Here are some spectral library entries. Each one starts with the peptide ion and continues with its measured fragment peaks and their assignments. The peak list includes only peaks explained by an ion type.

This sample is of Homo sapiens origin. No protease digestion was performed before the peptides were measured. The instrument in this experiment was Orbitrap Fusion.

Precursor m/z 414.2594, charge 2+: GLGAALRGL
86.10:321 <imm L/I>
101.07:28 <GA-CO internal>
112.09:19 <imm R-NH3>
129.07:39 <GA internal>
143.12:500 <a2>
157.13:26 <AL-CO internal>
171.11:190 <b2>
185.13:16 <AL internal>
189.12:13 <y2>
200.10:48 <GAA internal>
228.13:69 <b3>
271.18:32 <a4>
299.17:38 <b4>
328.20:45 <y3-NH3>
342.21:17 <a5>
345.22:47 <y3>
370.21:19 <b5>
458.31:120 <y4>
529.35:300 <y5>
600.38:92 <y6>
639.39:16 <b7>
657.40:1000 <y7>
770.49:13 <y8>
827.51:126 <precursor>
Chance of being right: 99%

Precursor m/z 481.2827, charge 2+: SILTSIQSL
86.10:738 <imm L/I>
101.07:87 <imm Q>
132.10:342 <y1>
171.08:40 <TS-H2O internal>
173.13:1000 <a2>
187.14:36 <LT-CO internal>
189.09:21 <TS internal>
197.13:44 <LT-H2O internal>
198.09:46 <QS-H2O internal>
201.12:525 <b2>
215.14:74 <LT internal>
216.10:19 <QS internal>
219.13:564 <y2>
242.15:60 <IQ internal>
296.20:24 <b3-H2O>
314.21:103 <b3>
329.18:145 <y3-H2O>
330.17:42 <y3-NH3>
347.19:115 <y3>
387.26:21 <a4>
397.25:80 <b4-H2O>
415.26:133 <b4>
430.23:56 <TSIQ internal>
460.28:39 <y4>
484.28:110 <b5-H2O>
502.29:51 <b5>
529.30:30 <y5-H2O>
547.31:46 <y5>
597.36:163 <b6-H2O>
615.37:67 <b6>
630.35:95 <y6-H2O>
648.36:123 <y6>
725.42:59 <b7-H2O>
743.43:351 <b7>
761.44:278 <y7>
812.46:48 <b8-H2O>
830.47:166 <b8>
961.55:83 <precursor>
Chance of being right: 99%

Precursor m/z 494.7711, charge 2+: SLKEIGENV
84.08:181 <imm K-NH3>
86.10:353 <imm L/I>
87.05:90 <imm N>
102.05:81 <imm E>
118.09:145 <y1>
173.13:301 <a2>
201.12:147 <b2>
215.10:49 <y2-NH3>
232.13:113 <y2>
301.11:27 <GEN internal>
353.22:19 <LKE-H2O internal>
371.23:51 <LKE internal>
400.18:20 <y4-H2O>
418.19:59 <y4>
428.25:22 <KEIG internal>
440.25:50 <b4-H2O>
458.26:107 <b4>
485.77:99 <precursor-H2O++>
486.26:107 <precursor-NH3++>
571.35:178 <b5>
628.37:60 <b6>
739.40:22 <b7-H2O>
757.41:184 <b7>
771.39:36 <y7-NH3>
788.42:287 <y7>
854.43:56 <b8-NH3>
871.45:308 <b8>
988.53:1000 <precursor>
Chance of being right: 99%

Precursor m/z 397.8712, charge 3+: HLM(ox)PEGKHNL
86.10:79 <imm L/I>
87.05:13 <imm N>
102.05:11 <imm E>
110.07:261 <imm H>
132.10:21 <y1>
223.15:81 <a2>
246.14:11 <y2>
251.15:113 <b2>
334.19:47 <b3-CH4SO>
376.54:46 <precursor-CH4SO+++>
380.17:35 <b3-H2O>
383.20:39 <y3>
391.86:16 <precursor-H2O+++>
464.72:22 <b8-H2O++>
473.73:17 <b8++>
527.77:13 <y9++>
551.29:16 <y5-NH3>
568.32:28 <y5>
679.35:16 <y6-H2O>
794.41:17 <y7>
1191.59:1000 <precursor>
Chance of being right: 99%

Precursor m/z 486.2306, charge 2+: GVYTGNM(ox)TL
86.10:495 <imm L/I>
129.10:1000 <a2>
132.10:311 <y1>
136.08:885 <imm Y>
157.10:371 <b2>
215.14:118 <y2-H2O>
233.15:184 <y2>
237.12:109 <YT-CO internal>
265.12:97 <YT internal>
273.12:72 <TGN internal>
319.11:106 <GNM(ox) internal>
320.16:207 <b3>
362.18:53 <y3-H2O>
420.15:116 <TGNM(ox) internal>
421.21:182 <b4>
494.23:73 <y4>
533.24:83 <y5-H2O>
551.25:164 <y5>
634.28:184 <y6-H2O>
652.30:217 <y6>
739.31:87 <b7>
797.34:713 <y7-H2O>
815.36:470 <y7>
822.34:140 <b8-H2O>
840.36:140 <b8>
Chance of being right: 99%